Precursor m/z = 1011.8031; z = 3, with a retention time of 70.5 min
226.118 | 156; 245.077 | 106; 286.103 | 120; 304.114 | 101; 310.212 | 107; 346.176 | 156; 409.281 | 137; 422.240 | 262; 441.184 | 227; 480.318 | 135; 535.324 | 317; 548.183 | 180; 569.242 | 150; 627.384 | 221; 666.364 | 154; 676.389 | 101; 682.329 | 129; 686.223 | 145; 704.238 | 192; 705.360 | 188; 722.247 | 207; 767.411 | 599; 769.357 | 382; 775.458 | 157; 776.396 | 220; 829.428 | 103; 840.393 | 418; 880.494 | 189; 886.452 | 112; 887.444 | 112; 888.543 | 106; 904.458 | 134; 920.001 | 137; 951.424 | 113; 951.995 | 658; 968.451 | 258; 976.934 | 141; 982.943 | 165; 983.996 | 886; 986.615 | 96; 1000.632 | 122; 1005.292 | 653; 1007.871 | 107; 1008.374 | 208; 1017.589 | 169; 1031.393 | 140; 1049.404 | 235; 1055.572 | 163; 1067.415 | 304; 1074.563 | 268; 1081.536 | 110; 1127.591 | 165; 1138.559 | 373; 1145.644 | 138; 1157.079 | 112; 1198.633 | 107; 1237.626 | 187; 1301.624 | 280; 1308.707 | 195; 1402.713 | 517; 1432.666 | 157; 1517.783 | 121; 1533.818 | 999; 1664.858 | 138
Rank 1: STDEDSSPFTPPINLMYGLQASLQM[Oxidation]M[Oxidation]K
Probability: 99%
Other possibilities: -
Modified residues: oxidation on M25 and oxidation on M26
Monoisotopic mass: 3032.3817 Da
Mass error: +1.9 ppm
Intensity explained: 51%
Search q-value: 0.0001
Protein's organism: Synechocystis sp.
Precursor neutral mass: 3032.387 Da
What each peak is:
226.118 | 156 [unassigned]; 245.077 | 106 [unassigned]; 286.103 | 120 [b3-H2O+]; 304.114 | 101 [b3+]; 310.212 | 107 [unassigned]; 346.176 | 156 [internal PFT]; 409.281 | 137 [unassigned]; 422.240 | 262 [internal PPIN]; 441.184 | 227 [y3+]; 480.318 | 135 [unassigned]; 535.324 | 317 [internal PPINL]; 548.183 | 180 [b5+]; 569.242 | 150 [y4+]; 627.384 | 221 [unassigned]; 666.364 | 154 [internal PPINLM]; 676.389 | 101 [unassigned]; 682.329 | 129 [y5+]; 686.223 | 145 [unassigned]; 704.238 | 192 [b7-H2O+]; 705.360 | 188 [y6-CH4SO+]; 722.247 | 207 [b7+]; 767.411 | 599 [unassigned]; 769.357 | 382 [y6+]; 775.458 | 157 [unassigned]; 776.396 | 220 [y7-CH4SO+]; 829.428 | 103 [unassigned]; 840.393 | 418 [y7+]; 880.494 | 189 [unassigned]; 886.452 | 112 [unassigned]; 887.444 | 112 [unassigned]; 888.543 | 106 [unassigned]; 904.458 | 134 [y8-CH4SO+]; 920.001 | 137 [unassigned]; 951.424 | 113 [y8-NH3+]; 951.995 | 658 [y17-CH4SO++]; 968.451 | 258 [y8+]; 976.934 | 141 [unassigned]; 982.943 | 165 [unassigned]; 983.996 | 886 [y17++]; 986.615 | 96 [unassigned]; 1000.632 | 122 [unassigned]; 1005.292 | 653 [unassigned]; 1007.871 | 107 [unassigned]; 1008.374 | 208 [unassigned]; 1017.589 | 169 [unassigned]; 1031.393 | 140 [unassigned]; 1049.404 | 235 [b10-H2O+]; 1055.572 | 163 [unassigned]; 1067.415 | 304 [b10+]; 1074.563 | 268 [y10-CH4SO+]; 1081.536 | 110 [y9+]; 1127.591 | 165 [unassigned]; 1138.559 | 373 [y10+]; 1145.644 | 138 [unassigned]; 1157.079 | 112 [unassigned]; 1198.633 | 107 [unassigned]; 1237.626 | 187 [y11-CH4SO+]; 1301.624 | 280 [y11+]; 1308.707 | 195 [unassigned]; 1402.713 | 517 [unassigned]; 1432.666 | 157 [y12+]; 1517.783 | 121 [unassigned]; 1533.818 | 999 [unassigned]; 1664.858 | 138 [unassigned]
Looks chimeric with: DSTTNPSLITAAAQMPQYQEIVDSTLLK/3 at m/z 1012.51, with y6+ = 676.389; y7+ = 775.458; y8+ = 888.543; y9+ = 1017.589; y10+ = 1145.644; y11+ = 1308.707; y13+ = 1533.818; y14+ = 1664.858

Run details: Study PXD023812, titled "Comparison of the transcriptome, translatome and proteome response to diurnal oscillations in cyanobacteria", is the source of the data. The sample was obtained from Synechocystis sp. PCC 6803 substr. GT-I. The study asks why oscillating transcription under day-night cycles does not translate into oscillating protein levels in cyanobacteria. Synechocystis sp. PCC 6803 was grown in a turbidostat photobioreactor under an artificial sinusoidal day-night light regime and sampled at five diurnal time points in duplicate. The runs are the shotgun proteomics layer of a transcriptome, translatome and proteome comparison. Sample conditions: strain: PCC 6803 substrain GT-I; material: cells; medium: BG-11; setting: turbidostat photobioreactor, artificial day-night light regime, 7% CO2. The proteins underwent trypsin digestion. These are HCD spectra acquired on Q Exactive HF.